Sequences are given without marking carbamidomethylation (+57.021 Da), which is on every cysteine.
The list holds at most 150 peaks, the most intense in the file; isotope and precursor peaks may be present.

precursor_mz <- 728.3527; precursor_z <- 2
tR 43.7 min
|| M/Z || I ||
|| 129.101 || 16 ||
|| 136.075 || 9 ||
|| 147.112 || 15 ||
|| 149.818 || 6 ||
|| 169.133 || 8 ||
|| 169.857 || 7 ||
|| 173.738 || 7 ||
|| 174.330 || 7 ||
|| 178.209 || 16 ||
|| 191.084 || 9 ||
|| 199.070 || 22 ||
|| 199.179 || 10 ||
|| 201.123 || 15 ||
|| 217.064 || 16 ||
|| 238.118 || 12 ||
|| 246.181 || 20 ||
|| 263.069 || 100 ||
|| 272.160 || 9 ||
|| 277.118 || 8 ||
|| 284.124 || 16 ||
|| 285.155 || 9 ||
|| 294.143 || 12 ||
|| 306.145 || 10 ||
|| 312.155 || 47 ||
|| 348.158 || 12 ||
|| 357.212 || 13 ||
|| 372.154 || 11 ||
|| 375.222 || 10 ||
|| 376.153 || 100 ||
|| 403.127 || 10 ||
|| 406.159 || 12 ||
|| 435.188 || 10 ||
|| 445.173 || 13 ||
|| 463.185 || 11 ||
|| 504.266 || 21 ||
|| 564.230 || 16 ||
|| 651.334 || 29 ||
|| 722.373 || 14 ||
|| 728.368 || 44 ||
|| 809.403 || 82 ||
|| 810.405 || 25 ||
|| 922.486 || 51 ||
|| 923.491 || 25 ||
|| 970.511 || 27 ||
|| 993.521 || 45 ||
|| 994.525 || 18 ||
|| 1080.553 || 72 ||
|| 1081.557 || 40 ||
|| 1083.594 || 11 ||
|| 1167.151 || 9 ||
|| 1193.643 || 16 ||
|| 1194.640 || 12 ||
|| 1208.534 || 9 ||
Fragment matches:
129.10 y1-H2O
147.11 y1
199.07 b2-CH4SO
201.12 int(LS)
246.18 y2
263.07 b2
272.16 int(LSA)
277.12 int(FE)
306.15 int(SAF)
312.16 b3-CH4SO
348.16 a3
357.21 y3-H2O
375.22 y3
376.15 b3
406.16 int(FEE)
435.19 a4
445.17 b4-H2O
463.19 b4
504.27 y4
651.33 y5
722.37 y6
809.40 y7
810.41 y7+i
922.49 y8
923.49 y8+i
993.52 y9
994.53 y9+i
1080.55 y10
1081.56 y10+i
1193.64 y11
1194.64 y11+i
Top candidate: M[Oxidation]DLSAISAFEEVK
Estimated confidence: confident
Also possible: none
Molecular formula: C63H102N14O23S
Theoretical neutral mass: 1454.6963 Da
Bonds covered: 11 of 12
Source protein: Na+/solute symporter (Fjoh_4818, A5FAF9)
Organism: Flavobacterium johnsoniae
Measured neutral mass: 1454.691 Da
Order taken from the database: M1-D2

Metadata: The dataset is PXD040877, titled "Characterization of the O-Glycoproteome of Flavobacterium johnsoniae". Organism(s): Flavobacterium johnsoniae UW101. Conditions of this sample: strain: UW101; extract: SDS-PAGE gel bands, trypsin digest. Digestion: trypsin. The instrument was Orbitrap Fusion Lumos.